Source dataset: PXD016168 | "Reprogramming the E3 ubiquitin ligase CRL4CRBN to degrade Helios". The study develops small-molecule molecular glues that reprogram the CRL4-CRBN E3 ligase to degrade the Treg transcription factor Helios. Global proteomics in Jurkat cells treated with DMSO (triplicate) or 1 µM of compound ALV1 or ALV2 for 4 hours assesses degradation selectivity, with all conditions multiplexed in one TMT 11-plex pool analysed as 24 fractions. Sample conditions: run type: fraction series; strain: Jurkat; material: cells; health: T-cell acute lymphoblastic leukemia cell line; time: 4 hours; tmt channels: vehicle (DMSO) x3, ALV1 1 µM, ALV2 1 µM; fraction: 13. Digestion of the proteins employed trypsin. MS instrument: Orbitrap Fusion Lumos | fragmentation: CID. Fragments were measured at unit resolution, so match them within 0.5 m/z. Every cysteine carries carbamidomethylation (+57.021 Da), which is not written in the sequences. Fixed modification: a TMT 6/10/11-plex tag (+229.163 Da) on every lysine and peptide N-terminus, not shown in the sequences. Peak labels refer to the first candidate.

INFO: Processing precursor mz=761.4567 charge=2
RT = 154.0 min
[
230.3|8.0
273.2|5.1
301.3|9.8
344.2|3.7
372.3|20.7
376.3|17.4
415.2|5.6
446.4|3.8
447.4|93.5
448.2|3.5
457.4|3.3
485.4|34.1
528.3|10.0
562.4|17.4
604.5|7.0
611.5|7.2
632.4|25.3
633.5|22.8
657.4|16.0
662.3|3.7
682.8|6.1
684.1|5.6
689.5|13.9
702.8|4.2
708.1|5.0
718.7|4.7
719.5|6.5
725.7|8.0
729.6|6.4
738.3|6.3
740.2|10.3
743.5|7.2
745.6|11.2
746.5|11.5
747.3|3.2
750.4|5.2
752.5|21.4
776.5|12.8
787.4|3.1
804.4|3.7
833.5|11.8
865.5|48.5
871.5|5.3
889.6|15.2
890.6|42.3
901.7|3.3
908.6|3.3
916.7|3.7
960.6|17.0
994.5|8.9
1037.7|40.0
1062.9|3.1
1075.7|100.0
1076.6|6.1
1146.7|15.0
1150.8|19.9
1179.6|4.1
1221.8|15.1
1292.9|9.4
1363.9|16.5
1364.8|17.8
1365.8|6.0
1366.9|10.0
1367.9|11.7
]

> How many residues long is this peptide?
It contains 11 residues.

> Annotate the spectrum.
ion	m/z
y1 +K	376.3
y2 +A	447.4
y3 +D	562.4
y4 +A	633.5
y5 +L	746.5
y6 +S	833.5
y7 +G	890.6
y8 +F	1037.7
y9 +L	1150.8
y10 +A	1221.8
y10++	611.5
b1 +A	301.3
b2 +A	372.3
b3 +L	485.4
b4 +F	632.4
b5 +G	689.5
b6 +S	776.5
b7 +L	889.6
b8 +A	960.6
b9 +D	1075.7
b10 +A	1146.7
y5-NH3	729.6
b7-H2O	871.5
a1	273.2
a2	344.2
a3	457.4
a4	604.5
precursor-H2O++	752.5
y2 iso1	448.2
y5 iso1	747.3
b9 iso1	1076.6

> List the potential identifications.
* AALFGSLADAK | 99%

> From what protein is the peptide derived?
Ubiquitin conjugation factor E4 A (UBE4A, Q14139), residues 16 to 26.

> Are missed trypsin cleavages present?
Missed cleavages: none.

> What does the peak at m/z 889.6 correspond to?
For m/z 889.6, the assignment is b7: the first 7 residues (AALFGSL), charge 1+.